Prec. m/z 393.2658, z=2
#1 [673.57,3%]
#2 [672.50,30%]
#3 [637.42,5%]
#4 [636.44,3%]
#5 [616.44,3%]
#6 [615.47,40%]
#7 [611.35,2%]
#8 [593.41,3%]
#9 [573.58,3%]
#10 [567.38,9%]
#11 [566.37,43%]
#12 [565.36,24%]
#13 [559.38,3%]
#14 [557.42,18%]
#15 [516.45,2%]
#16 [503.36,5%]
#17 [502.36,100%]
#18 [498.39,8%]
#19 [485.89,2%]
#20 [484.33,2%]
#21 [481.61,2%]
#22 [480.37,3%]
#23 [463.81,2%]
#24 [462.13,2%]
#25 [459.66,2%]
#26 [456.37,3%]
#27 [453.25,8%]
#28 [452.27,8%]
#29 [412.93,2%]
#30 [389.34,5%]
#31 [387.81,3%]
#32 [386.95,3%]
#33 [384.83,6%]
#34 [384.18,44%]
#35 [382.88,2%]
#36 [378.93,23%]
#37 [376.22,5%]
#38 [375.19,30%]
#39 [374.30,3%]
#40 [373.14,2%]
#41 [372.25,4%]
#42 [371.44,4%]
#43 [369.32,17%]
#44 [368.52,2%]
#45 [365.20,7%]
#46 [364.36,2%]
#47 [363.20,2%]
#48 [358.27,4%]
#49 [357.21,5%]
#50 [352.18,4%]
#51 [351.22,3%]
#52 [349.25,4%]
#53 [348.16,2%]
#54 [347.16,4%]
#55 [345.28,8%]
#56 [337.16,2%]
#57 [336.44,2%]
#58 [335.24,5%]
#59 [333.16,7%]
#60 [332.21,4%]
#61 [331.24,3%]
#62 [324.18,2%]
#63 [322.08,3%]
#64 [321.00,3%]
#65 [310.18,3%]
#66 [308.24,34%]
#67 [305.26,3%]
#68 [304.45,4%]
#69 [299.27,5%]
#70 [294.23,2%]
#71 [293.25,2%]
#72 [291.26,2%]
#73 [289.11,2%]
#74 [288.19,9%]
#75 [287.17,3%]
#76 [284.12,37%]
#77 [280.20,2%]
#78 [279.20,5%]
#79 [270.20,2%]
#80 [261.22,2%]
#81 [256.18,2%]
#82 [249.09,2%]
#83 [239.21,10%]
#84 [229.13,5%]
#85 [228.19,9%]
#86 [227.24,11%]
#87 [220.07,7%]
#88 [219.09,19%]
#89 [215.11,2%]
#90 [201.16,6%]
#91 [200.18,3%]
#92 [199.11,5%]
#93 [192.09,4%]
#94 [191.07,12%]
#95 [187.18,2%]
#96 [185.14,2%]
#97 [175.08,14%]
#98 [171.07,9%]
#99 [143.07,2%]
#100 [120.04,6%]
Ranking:
1. LGILTIR	high, 98%
Modified residues: none; Formula: C36H68N10O9; Calculated mass: 784.5171 Da; Mass error: -0.0 ppm; Matched intensity: 45%; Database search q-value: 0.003; Residues whose order the peaks leave open: none
Identified fragments:
y1	175.08
y2	288.19
y3	389.34
y4	502.36
y5	615.47
y5++	308.24
y6	672.50
b2	171.07
b3	284.12
b5	498.39
b5-H2O	480.37
b6-H2O	593.41
a2	143.07
a4	369.32
precursor-H2O++	384.18
y4 isotope	503.36
y5 isotope	616.44
y6 isotope	673.57

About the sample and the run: Conditions of this sample: run type: fraction series; organism: Methanosaeta and Candidatus Velamenicoccus archaeovorus (enrichment culture); material: cells; medium: methanogenic medium with limonene as carbon source; extract: 10 000 S pellet (10kS cells); fraction: gel slice 04. Digestion: trypsin. The fragmentation method was CID, and the measurements were made on LTQ Orbitrap Velos. MS2 resolution: low (0.5 m/z tolerance).